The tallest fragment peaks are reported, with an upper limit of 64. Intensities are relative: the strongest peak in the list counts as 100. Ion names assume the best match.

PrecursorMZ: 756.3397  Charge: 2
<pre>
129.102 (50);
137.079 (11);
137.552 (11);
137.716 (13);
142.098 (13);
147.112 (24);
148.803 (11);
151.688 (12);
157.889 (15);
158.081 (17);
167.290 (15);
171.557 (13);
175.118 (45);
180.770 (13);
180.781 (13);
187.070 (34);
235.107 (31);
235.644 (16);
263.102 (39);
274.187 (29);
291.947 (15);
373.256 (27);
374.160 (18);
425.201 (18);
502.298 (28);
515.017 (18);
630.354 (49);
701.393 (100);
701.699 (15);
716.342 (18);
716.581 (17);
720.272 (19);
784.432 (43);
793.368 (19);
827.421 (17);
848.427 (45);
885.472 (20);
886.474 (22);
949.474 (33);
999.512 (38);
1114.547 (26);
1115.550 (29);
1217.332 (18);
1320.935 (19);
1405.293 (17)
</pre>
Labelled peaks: y1 175.118, b2 187.070, y2 274.187, y3 373.256, y4 502.298, y5 630.354, y6 701.393, y7-CH4SO 784.432, y7 848.427, y8-CH4SO 885.472, y8-CH4SO+i 886.474, y8 949.474, y9-CH4SO 999.512, y10-CH4SO 1114.547, y10-CH4SO+i 1115.550
Proposed peptides:
#1 ADFDNTM[Oxidation]AQEVVR, probability 99%
Formula: C62H98N18O24S
Precursor mass error: -4.9 ppm
Intensity explained: 51%
Protein: Tryptophan halogenase (Fjoh_1110, A5FKY4)
Position in protein: 106-118
Species: Flavobacterium johnsoniae
Precursor neutral mass: 1510.665 Da

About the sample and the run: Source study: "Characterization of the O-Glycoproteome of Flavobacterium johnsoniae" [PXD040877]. Taxonomy: Flavobacterium johnsoniae UW101. Sample conditions: strain: UW101; extract: SDS-PAGE gel bands, trypsin digest. Proteolysis: trypsin. Tandem mass spectra were obtained on Orbitrap Fusion Lumos.